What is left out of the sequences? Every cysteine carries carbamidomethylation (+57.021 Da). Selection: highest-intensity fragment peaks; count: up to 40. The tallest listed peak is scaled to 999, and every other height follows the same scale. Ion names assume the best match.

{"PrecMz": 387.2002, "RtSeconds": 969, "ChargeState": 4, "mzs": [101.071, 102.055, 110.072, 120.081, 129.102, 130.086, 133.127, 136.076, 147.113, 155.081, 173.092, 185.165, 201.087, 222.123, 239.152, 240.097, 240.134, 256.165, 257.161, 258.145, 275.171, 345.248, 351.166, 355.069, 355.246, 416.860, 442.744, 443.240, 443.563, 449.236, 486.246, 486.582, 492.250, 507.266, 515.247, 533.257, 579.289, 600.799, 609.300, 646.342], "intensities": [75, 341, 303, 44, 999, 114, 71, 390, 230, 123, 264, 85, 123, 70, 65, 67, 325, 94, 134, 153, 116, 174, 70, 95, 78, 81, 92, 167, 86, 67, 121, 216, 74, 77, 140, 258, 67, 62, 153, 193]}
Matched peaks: {"y1": 147.113, "y2": 275.171, "y4": 533.257, "y5": 646.342, "y10++": 609.300, "y11+++": 449.236, "y12+++": 492.250, "b2": 201.087, "b5": 515.247, "b9++": 507.266, "y1-H2O": 129.102, "y1-NH3": 130.086, "y2-H2O": 257.161, "y2-NH3": 258.145, "y7-H2O++": 442.744, "y7-NH3++": 443.240, "a2": 173.092, "Q immonium": 101.071, "E immonium": 102.055}
Sequences that fit:
  AEKDAEQKIEEQK 99%
Molecular formula: C64H108N18O26 | Precursor mass error: +2.2 ppm | Protein match: Coiled-coil domain-containing protein 174 (CCDC174, Q6PII3) | Measured neutral mass: 1544.772 Da

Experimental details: The sample comes from Homo sapiens. Sample conditions: extract: whole proteome; method: triplex SILAC (light/medium/heavy), basic reversed-phase fractionation, Q Exactive; silac mix: light DMSO, medium lenalidomide 1 uM, heavy lenalidomide 10 uM; fraction: 02. Digest: trypsin. Fragmentation used: HCD.